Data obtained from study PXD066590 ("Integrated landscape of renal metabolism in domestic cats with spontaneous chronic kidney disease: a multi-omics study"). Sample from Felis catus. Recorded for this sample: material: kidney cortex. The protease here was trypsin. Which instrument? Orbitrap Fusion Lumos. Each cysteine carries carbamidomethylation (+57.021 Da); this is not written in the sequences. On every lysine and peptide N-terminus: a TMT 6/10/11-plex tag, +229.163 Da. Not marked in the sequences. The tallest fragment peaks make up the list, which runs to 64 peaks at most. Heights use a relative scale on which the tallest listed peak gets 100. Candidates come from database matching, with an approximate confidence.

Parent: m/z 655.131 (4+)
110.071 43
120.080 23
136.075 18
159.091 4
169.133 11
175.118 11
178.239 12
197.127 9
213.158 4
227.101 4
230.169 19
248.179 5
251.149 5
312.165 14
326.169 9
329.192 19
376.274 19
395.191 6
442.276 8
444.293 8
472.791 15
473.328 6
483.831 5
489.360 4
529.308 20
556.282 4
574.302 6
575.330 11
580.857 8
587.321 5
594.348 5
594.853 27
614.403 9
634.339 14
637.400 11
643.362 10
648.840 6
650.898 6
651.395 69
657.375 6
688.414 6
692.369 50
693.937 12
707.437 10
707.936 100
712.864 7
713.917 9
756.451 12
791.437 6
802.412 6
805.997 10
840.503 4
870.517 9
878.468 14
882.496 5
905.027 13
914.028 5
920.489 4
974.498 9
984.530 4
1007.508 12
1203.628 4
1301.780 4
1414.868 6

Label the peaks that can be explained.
{"y1+ +R": 175.118, "y3+ +PG": 329.192, "y4+ +I": 442.276, "y5+ +S": 529.308, "y6+ +Y": 692.369, "y7+ +V": 791.437, "y8+ +S": 878.468, "y9+ +E": 1007.508, "y11+ +PV": 1203.628, "b3+ +DLE": 587.321, "b4++ +K": 472.791, "b6++ +PF": 594.853, "b7+ +L": 1301.780, "b7++": 651.395, "b8+ +L": 1414.868, "b8++": 707.936, "b10++ +PV": 805.997, "b11++ +E": 870.517, "b12++ +S": 914.028, "y3-NH3+": 312.165, "b12-H2O++": 905.027, "PV-CO internal": 169.133, "PV internal": 197.127, "PVE internal": 326.169, "imm(F)": 120.080, "imm(Y)": 136.075, "cleaved tag": 230.169}

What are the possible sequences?
DLEKPFLLPVESVYSIPGR
Estimated confidence: 0.99

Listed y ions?
y1, y3, y4, y5, y6, y7, y8, y9 and y11.

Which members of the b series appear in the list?
b3, b4, b6, b7, b8, b10, b11 and b12.

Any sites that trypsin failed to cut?
None.

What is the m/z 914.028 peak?
You are looking at b12++ at m/z 914.028, which corresponds to the first 12 residues (DLEKPFLLPVES), charge 2+.